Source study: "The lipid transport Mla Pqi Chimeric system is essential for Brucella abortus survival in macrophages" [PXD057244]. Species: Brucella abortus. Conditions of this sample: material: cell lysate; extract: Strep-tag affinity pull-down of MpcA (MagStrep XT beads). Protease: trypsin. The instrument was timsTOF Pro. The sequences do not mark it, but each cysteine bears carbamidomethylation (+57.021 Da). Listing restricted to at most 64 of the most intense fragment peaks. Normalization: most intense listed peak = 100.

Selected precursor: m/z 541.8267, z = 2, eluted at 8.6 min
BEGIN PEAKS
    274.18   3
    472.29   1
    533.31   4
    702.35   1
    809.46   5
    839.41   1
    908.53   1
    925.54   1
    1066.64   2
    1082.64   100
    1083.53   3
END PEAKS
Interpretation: RGVAAKPEVR - 0.60
Observed mass: 1081.639 Da
Matched peaks:
ion	m/z
y2	274.18
p-NH3 2+	533.31
b8	809.46
b9	908.53
p	1082.64